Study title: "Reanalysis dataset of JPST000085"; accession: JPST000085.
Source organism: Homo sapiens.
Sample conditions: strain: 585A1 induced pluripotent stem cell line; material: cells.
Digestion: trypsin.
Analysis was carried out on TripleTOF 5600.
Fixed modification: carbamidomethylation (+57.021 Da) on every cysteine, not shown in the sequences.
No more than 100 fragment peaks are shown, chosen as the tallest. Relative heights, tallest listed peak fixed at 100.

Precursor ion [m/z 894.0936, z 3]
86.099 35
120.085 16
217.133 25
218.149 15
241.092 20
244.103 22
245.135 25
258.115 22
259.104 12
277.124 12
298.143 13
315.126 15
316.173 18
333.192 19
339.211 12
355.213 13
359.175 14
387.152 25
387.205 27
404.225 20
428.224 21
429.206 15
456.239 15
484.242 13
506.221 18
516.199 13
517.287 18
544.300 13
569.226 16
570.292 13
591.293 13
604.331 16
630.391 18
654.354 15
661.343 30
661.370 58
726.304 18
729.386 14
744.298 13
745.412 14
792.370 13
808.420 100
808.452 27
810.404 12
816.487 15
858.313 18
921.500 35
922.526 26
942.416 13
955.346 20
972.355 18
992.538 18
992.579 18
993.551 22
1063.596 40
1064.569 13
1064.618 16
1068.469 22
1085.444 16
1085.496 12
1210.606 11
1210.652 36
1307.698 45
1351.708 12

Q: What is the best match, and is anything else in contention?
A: [Acetyl]-TDQENNNNISSNPFAALFGSLADAK
Estimated confidence: firm, 99%

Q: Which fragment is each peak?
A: 808.420 = y8, 1307.698 = y13, 1063.596 = y11, 1210.652 = y12, 921.500 = y9, 661.343 = y7, 387.205 = PFAA internal, 387.152 = b3, 955.346 = b8-NH3, 972.355 = b8, 858.313 = b7, 992.538 = y10, 1085.444 = b9, 604.331 = y6, 218.149 = y2, 429.206 = NNIS internal, 654.354 = y13²⁺, 516.199 = b4